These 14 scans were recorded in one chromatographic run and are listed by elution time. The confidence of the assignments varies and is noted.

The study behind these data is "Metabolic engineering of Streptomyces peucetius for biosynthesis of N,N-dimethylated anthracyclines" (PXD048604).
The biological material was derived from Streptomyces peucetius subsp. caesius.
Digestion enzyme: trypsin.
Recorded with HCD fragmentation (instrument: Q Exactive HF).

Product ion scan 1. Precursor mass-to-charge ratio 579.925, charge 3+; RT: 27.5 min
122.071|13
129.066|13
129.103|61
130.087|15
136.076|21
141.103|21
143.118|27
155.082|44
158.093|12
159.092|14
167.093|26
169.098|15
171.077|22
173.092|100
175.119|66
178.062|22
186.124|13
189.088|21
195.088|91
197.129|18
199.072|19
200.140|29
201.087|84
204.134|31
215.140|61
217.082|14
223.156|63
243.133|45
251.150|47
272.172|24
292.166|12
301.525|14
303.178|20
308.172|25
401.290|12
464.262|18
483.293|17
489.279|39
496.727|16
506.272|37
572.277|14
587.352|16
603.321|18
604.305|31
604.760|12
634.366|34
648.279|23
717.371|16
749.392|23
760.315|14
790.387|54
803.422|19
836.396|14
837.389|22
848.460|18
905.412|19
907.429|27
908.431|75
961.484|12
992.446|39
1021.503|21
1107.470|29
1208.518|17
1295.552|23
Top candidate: AEIESTDSDWDRE[Carbamidomethyl]K
Match confidence: low, 45%
Alternative assignments: AEIESTDSDWDREK[Carbamidomethyl] (very low, 25%)
Labelled peaks (first sequence): y(1)-H2O+ 129.103; y(1)-NH3+ 130.087; imm(W) 159.092; y(2)++ 167.093; a(2)+ 173.092; b(2)+ 201.087; y(3)+ 489.279; y(7)++ 496.727; y(4)+ 604.305; y(9)++ 604.760; y(10)++ 648.279; y(5)+ 790.387; y(6)+ 905.412; y(7)+ 992.446; y(8)+ 1107.470; y(9)+ 1208.518; y(10)+ 1295.552

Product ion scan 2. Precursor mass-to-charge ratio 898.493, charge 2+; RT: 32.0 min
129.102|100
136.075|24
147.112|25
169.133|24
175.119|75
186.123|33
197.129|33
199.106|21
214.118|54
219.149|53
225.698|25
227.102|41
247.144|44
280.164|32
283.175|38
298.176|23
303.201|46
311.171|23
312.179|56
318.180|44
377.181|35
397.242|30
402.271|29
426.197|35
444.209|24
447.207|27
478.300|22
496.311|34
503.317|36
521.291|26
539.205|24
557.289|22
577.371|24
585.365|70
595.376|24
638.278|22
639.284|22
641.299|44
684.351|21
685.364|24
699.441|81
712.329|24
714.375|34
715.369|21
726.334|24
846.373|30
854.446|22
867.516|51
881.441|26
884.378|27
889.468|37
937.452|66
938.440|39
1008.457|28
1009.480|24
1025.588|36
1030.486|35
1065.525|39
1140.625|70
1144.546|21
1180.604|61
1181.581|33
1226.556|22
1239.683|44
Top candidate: EAKDLVDGTPK[Carbamidomethyl]PVLEK
Match confidence: low, 40%
Alternative assignments: none in contention
Labelled peaks: y(1)-H2O+ 129.102; y(1)+ 147.112; b(3)-H2O+ 311.171; b(4)-H2O+ 426.197; b(4)+ 444.209; b(5)+ 557.289; y(5)+ 585.365; y(7)+ 867.516; prec-H2O++ 889.468; b(10)-NH3+ 1009.480; y(9)+ 1025.588; y(10)+ 1140.625; y(11)+ 1239.683

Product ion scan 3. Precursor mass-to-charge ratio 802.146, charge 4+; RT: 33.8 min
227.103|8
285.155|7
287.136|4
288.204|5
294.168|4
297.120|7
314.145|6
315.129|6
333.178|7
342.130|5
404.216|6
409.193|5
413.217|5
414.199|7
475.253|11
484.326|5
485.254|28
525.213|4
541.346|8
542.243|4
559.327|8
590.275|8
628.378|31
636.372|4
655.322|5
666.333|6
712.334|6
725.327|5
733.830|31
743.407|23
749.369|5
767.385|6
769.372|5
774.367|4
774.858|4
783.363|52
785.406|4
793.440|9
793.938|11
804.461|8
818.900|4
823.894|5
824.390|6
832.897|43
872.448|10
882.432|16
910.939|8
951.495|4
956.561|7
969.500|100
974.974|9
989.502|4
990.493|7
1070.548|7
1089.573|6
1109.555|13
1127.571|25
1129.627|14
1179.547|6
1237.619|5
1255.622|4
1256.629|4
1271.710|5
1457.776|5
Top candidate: HRDKETPEADTGEVVVGQQGTPEDSGPVLR as its M+2 isotope
Match confidence: high, 98%
Alternative assignments: none in contention
Labelled peaks: internal PE 227.103; internal VGQ 285.155; internal QGT 287.136; y(2)+ 288.204; b(2)+ 294.168; internal GQQ 314.145; internal PED 342.130; b(3)+ 409.193; internal VGQQ 413.217; y(4)+ 484.326; y(9)++ 485.254; y(5)+ 541.346; b(10)++ 590.275; y(6)+ 628.378; b(5)+ 666.333; b(13)++ 733.830; y(7)+ 743.407; b(6)-H2O+ 749.369; b(6)+ 767.385; b(14)-H2O++ 774.367; b(14)-NH3++ 774.858; b(14)++ 783.363; b(15)-H2O++ 823.894; b(15)-NH3++ 824.390; b(15)++ 832.897; y(8)+ 872.448; b(16)++ 882.432; b(17)++ 910.939; y(9)-H2O+ 951.495; y(9)+ 969.500; b(18)++ 974.974; y(10)+ 1070.548; y(11)-H2O+ 1109.555; y(11)+ 1127.571; b(10)+ 1179.547; y(12)-H2O+ 1237.619; y(12)+ 1255.622; y(12)+ isotope 1256.629

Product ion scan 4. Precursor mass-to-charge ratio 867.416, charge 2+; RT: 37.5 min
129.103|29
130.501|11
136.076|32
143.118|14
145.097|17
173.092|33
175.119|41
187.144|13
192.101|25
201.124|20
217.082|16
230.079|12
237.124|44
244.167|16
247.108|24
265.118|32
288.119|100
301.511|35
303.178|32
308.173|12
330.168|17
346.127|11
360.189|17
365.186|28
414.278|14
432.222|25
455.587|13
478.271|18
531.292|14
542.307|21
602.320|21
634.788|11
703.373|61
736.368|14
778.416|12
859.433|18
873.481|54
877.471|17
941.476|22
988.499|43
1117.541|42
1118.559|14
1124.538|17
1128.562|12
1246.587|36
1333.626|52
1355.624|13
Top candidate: TADLSEEDGITAVEQR
Match confidence: high, 99%
Alternative assignments: none in contention
Labelled peaks: a(2)+ 145.097; b(2)+ 173.092; y(1)+ 175.119; internal LS 201.124; internal SE 217.082; b(3)+ 288.119; y(2)+ 303.178; internal LSE 330.168; internal SEE 346.127; y(3)+ 432.222; y(4)+ 531.292; y(5)+ 602.320; y(6)+ 703.373; y(8)+ 873.481; y(9)+ 988.499; y(10)+ 1117.541; y(11)+ 1246.587; y(12)+ 1333.626

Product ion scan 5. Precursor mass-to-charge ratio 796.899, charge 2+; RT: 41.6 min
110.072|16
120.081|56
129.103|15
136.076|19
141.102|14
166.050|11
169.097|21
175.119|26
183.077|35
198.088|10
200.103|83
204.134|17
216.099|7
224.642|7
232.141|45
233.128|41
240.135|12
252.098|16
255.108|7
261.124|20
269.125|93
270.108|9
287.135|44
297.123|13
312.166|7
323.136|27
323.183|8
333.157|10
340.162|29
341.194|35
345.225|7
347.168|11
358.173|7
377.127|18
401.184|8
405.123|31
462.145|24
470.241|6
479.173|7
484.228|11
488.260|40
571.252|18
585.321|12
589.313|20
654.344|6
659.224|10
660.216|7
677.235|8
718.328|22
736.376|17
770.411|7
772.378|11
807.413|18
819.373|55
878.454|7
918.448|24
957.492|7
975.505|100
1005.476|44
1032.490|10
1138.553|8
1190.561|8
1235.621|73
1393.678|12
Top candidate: AQSAPYPAAFTFH[Carbamidomethyl]K
Match confidence: low, 50%
Alternative assignments: AQSAPYPAAFTFHK[Carbamidomethyl] (very low, 25%)
Labelled peaks (first sequence): imm(H) 110.072; imm(F) 120.081; y(1)-H2O+ 129.103; imm(Y) 136.076; internal AP-CO 141.102; internal AP 169.097; b(2)-NH3+ 183.077; internal QS-H2O 198.088; b(2)+ 200.103; internal QS 216.099; internal PY-CO 233.128; internal PAA 240.135; internal PY 261.124; b(3)-H2O+ 269.125; b(3)-NH3+ 270.108; b(3)+ 287.135; y(2)-H2O+ 323.183; b(4)-H2O+ 340.162; y(2)+ 341.194; b(4)+ 358.173; y(3)+ 488.260; y(4)+ 589.313; y(5)+ 736.376; y(6)+ 807.413; y(7)+ 878.454; y(8)-H2O+ 957.492; y(8)+ 975.505; y(9)+ 1138.553; y(10)+ 1235.621; y(12)+ 1393.678

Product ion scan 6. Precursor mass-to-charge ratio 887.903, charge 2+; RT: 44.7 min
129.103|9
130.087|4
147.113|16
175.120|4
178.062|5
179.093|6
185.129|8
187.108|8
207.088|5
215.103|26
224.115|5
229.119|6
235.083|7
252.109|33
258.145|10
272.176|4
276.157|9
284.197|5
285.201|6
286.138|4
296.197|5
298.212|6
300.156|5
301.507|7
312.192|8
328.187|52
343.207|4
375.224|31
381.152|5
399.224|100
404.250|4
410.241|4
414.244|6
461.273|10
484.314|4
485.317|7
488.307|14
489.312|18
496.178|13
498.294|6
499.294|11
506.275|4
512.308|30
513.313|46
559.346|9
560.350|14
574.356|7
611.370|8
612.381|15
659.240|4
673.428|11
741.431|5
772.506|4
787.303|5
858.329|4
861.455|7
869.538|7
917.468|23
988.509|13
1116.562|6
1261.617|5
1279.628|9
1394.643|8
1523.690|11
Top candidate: GH[Carbamidomethyl]EDYQAPWQVMTR
Match confidence: low, 45%
Alternative assignments: [Carbamidomethyl]-GHEDYQAPWQVMTR (very low, 25%)
Labelled peaks (first sequence): y(1)+ 175.120; a(2)+ 224.115; b(2)+ 252.109; b(3)+ 381.152; b(4)+ 496.178; y(4)+ 506.275; b(5)+ 659.240; b(6)+ 787.303; b(7)+ 858.329; y(7)+ 917.468; y(8)+ 988.509; y(9)+ 1116.562; y(10)-H2O+ 1261.617; y(10)+ 1279.628; y(11)+ 1394.643; y(12)+ 1523.690

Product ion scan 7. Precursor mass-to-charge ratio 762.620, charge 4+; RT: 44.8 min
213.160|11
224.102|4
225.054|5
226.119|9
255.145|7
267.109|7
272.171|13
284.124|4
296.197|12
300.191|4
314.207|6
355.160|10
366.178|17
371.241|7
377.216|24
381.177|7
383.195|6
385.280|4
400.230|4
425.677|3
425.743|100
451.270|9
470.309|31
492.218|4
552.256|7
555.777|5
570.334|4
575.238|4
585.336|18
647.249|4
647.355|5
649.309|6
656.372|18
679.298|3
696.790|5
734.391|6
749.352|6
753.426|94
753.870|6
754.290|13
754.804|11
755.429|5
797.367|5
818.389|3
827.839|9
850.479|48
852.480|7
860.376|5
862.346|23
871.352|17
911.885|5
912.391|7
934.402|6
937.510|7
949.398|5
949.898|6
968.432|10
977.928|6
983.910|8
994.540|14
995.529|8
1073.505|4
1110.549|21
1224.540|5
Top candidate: VIPQEHSGISC[Carbamidomethyl]HC[Carbamidomethyl]VDFSVGSPPADVVPR as its M+1 isotope
Match confidence: fairly high, 85%
Alternative assignments: none in contention
Labelled peaks: b(2)+ 213.160; internal PQ 226.119; y(2)-NH3+ 255.145; internal EH 267.109; y(2)+ 272.171; internal PAD 284.124; internal VVP 296.197; internal PQE 355.160; y(3)+ 371.241; y(7)++ 377.216; internal PPAD 381.177; internal PADV 383.195; y(8)++ 425.743; y(4)+ 470.309; internal PQEH 492.218; y(5)+ 585.336; y(6)+ 656.372; y(7)+ 753.426; y(8)+ 850.479; b(15)++ 860.376; y(9)+ 937.510; b(17)-H2O++ 968.432; y(10)+ 994.540

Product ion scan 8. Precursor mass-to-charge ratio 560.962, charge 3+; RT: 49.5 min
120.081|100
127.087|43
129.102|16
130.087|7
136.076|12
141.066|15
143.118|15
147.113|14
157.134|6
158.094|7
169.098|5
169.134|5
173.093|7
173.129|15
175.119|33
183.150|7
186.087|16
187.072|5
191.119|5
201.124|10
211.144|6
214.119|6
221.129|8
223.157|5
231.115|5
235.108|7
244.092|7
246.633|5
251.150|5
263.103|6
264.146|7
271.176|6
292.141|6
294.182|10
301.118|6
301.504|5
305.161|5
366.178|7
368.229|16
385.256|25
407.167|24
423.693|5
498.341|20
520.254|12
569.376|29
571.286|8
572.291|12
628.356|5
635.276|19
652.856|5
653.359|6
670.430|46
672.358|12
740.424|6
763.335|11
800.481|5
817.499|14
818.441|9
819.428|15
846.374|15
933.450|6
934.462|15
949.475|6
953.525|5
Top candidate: [Carbamidomethyl]-PHDIDQTFTALPLR
Match confidence: low, 60%
Alternative assignments: PH[Carbamidomethyl]DIDQTFTALPLR (very low, 15%)
Labelled peaks (first sequence): imm(F) 120.081; a(1)+ 127.087; y(1)-NH3+ 158.094; internal TA 173.093; y(1)+ 175.119; internal LP-CO 183.150; internal LP 211.144; internal DQ 244.092; a(2)+ 264.146; y(2)-NH3+ 271.176; b(2)+ 292.141; internal HDI 366.178; y(3)-NH3+ 368.229; y(3)+ 385.256; b(3)+ 407.167; b(7)-H2O++ 423.693; y(4)+ 498.341; b(4)+ 520.254; y(5)+ 569.376; b(5)+ 635.276; y(6)+ 670.430; b(6)+ 763.335; y(7)-NH3+ 800.481; y(7)+ 817.499; b(7)-H2O+ 846.374

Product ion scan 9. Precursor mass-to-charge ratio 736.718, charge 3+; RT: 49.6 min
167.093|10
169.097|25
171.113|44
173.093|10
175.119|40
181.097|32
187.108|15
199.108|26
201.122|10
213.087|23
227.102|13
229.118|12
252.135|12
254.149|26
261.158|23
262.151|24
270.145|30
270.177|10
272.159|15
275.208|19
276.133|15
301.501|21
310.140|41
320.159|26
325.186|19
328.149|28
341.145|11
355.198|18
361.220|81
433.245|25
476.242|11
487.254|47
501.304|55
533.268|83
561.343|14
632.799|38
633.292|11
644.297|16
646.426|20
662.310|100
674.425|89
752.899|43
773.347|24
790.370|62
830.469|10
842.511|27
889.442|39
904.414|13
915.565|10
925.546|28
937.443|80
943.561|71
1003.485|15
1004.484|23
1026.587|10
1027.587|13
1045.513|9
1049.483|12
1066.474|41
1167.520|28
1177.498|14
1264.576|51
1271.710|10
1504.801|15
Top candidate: KLGVYLPATPTEFQEGDVSR as its M+1 isotope
Match confidence: high, 99%
Alternative assignments: none in contention
Labelled peaks: internal PA 169.097; internal LG 171.113; internal AT 173.093; y(1)+ 175.119; internal TP-H2O 181.097; internal VS 187.108; internal TP 199.108; internal PAT-H2O 252.135; y(2)+ 262.151; internal PAT 270.145; internal FQ 276.133; internal PTE-H2O 310.140; internal GVY 320.159; internal PTE 328.149; y(3)+ 361.220; internal LGVY 433.245; y(4)+ 476.242; y(5)+ 533.268; b(5)+ 561.343; y(11)++ 632.799; y(6)-H2O+ 644.297; a(6)+ 646.426; y(6)+ 662.310; b(6)+ 674.425; y(7)-NH3+ 773.347; y(7)+ 790.370; b(8)+ 842.511; a(9)+ 915.565; b(9)-H2O+ 925.546; y(8)+ 937.443; b(9)+ 943.561; y(9)+ 1066.474; y(10)+ 1167.520; y(11)+ 1264.576

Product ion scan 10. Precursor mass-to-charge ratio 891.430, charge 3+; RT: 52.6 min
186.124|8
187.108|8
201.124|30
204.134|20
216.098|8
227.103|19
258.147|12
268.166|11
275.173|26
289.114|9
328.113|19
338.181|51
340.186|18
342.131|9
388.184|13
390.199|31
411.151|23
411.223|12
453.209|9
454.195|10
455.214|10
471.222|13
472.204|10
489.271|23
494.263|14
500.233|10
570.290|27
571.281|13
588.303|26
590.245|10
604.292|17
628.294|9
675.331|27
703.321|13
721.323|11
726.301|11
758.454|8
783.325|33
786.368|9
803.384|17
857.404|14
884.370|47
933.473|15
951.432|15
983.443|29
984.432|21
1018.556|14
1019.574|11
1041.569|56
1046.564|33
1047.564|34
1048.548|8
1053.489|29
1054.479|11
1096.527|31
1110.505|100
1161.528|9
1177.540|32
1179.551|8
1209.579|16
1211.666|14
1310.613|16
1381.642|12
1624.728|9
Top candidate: TVSSNVFTDPEIATVGYSQADVDAGK as its M+1 isotope
Match confidence: high, 99%
Alternative assignments: none in contention
Labelled peaks: y(2)-H2O+ 186.124; y(2)-NH3+ 187.108; b(2)+ 201.124; y(2)+ 204.134; internal SQ 216.098; internal PE 227.103; y(3)-NH3+ 258.147; y(3)+ 275.173; internal SSN 289.114; internal PEI 340.186; internal DPE 342.131; internal VSSN 388.184; y(4)+ 390.199; internal PEIA 411.223; internal DPEI 455.214; b(5)-H2O+ 471.222; b(5)-NH3+ 472.204; y(5)+ 489.271; b(6)-H2O+ 570.290; b(6)-NH3+ 571.281; b(6)+ 588.303; y(6)+ 604.292; y(7)+ 675.331; y(8)-NH3+ 786.368; y(8)+ 803.384; b(9)+ 951.432; y(10)+ 1053.489; y(11)+ 1110.505; b(11)+ 1177.540; y(12)+ 1209.579; y(13)+ 1310.613; y(14)+ 1381.642

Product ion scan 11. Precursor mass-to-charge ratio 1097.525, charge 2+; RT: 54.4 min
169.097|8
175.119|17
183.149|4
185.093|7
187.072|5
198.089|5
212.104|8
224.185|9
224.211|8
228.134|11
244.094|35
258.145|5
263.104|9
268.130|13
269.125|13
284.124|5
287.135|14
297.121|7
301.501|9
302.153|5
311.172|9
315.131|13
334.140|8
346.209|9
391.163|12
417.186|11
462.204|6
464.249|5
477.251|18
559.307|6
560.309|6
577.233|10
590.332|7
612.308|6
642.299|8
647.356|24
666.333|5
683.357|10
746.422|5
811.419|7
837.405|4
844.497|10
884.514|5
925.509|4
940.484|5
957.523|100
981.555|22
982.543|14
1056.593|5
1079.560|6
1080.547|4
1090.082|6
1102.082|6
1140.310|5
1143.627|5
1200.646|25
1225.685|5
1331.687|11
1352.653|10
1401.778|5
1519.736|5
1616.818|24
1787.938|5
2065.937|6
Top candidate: AN[Deamidated]GAFDPSTMGSVPNVGLMAQK as its M+1 isotope
Match confidence: fairly high, 90%
Alternative assignments: none in contention
Labelled peaks: internal PS 185.093; b(2)+ 187.072; internal PN 212.104; b(3)+ 244.094; y(2)-NH3+ 258.145; internal FD 263.104; a(4)+ 287.135; b(4)-H2O+ 297.121; internal GLM 302.153; internal VPN 311.172; b(4)+ 315.131; internal AFD 334.140; y(3)+ 346.209; internal N[Deamidated]GAF 391.163; b(5)+ 462.204; y(4)+ 477.251; b(6)+ 577.233; y(5)+ 590.332; y(6)+ 647.356; y(7)+ 746.422; y(9)+ 957.523; y(10)+ 1056.593; y(11)+ 1143.627; y(12)+ 1200.646; y(13)+ 1331.687; y(16)+ 1616.818

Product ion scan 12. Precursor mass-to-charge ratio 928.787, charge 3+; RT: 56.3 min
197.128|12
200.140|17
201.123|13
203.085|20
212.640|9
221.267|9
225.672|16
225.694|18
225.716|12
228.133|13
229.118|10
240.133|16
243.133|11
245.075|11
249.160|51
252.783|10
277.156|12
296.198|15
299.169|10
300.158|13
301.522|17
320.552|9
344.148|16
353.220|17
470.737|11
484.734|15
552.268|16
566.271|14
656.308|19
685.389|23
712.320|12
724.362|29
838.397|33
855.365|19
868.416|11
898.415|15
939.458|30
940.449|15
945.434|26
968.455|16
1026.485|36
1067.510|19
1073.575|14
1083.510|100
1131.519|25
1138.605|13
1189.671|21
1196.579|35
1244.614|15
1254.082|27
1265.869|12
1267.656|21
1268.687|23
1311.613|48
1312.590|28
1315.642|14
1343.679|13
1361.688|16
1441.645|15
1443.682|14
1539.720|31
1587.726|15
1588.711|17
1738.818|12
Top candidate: IYPDRDGQWIVEDLGSTNGTYLDR as its M+1 isotope
Match confidence: high, 99%
Alternative assignments: none in contention
Labelled peaks: internal VE-CO 201.123; internal VE 229.118; internal ED 245.075; a(2)+ 249.160; b(2)+ 277.156; b(9)++ 566.271; y(12)++ 656.308; y(13)-NH3++ 712.320; y(6)+ 724.362; y(7)+ 838.397; y(8)+ 939.458; b(8)+ 945.434; y(9)+ 1026.485; y(10)+ 1083.510; b(9)+ 1131.519; y(11)+ 1196.579; b(10)+ 1244.614; y(22)++ 1254.082; y(12)+ 1311.613; b(11)+ 1343.679; y(14)+ 1539.720; b(13)+ 1587.726

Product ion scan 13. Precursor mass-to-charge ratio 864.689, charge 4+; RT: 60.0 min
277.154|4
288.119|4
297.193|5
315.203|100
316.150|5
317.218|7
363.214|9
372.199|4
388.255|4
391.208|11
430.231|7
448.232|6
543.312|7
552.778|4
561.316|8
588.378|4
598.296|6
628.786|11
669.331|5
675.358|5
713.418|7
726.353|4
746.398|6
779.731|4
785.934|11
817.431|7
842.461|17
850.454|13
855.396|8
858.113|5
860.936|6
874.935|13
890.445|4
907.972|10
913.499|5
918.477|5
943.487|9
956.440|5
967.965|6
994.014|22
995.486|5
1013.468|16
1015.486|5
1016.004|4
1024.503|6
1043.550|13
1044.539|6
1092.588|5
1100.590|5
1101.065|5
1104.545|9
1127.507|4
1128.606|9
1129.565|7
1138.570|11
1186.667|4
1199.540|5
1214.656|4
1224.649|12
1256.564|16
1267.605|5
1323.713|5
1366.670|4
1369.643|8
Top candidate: RTNPEAGETGWGLVTADEPMRPGTTLESLAGLK as its M+1 isotope
Match confidence: high, 99%
Alternative assignments: none in contention
Labelled peaks: internal GET 288.119; y(3)+ 317.218; b(3)+ 372.199; y(4)+ 388.255; y(6)+ 588.378; b(5)+ 598.296; b(12)++ 628.786; b(6)+ 669.331; b(7)+ 726.353; y(15)++ 785.934; y(16)++ 850.454; b(8)+ 855.396; y(17)++ 907.972; y(18)++ 943.487; b(9)+ 956.440; y(19)++ 994.014; b(10)+ 1013.468; y(20)++ 1043.550; y(22)++ 1128.606; y(12)+ 1186.667; b(11)+ 1199.540; b(12)+ 1256.564; b(13)+ 1369.643

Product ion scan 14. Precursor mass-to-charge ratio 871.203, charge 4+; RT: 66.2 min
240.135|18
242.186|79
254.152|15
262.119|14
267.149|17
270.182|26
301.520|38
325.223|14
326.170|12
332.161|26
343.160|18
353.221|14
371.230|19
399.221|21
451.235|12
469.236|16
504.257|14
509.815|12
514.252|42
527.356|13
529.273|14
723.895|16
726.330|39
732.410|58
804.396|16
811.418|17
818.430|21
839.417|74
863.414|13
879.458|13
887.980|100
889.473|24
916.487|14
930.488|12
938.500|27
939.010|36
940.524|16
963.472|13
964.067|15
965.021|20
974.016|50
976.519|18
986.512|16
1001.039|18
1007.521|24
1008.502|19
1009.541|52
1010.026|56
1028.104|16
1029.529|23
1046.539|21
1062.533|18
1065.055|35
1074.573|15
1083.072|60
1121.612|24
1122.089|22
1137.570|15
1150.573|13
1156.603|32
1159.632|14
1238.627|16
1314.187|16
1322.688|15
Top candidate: [Carbamidomethyl]-LVEDPDLPAYFFAATPVDQLAELHLGSRPSR
Match confidence: very low, 35%
Alternative assignments: none in contention
Labelled peaks: a(2)+ 242.186; b(2)+ 270.182; internal PDL 326.170; internal PAY 332.161; internal VDQ 343.160; a(3)+ 371.230; b(3)+ 399.221; b(4)+ 514.252; y(13)-NH3++ 723.895; b(6)+ 726.330; y(13)++ 732.410; a(7)+ 811.418; b(7)+ 839.417; y(16)-NH3++ 879.458; y(16)++ 887.980; y(17)++ 938.500; y(18)-H2O++ 965.021; y(18)++ 974.016; y(19)-NH3++ 1001.039; b(9)+ 1007.521; y(19)++ 1009.541; y(20)-NH3++ 1074.573; y(20)++ 1083.072; y(21)++ 1156.603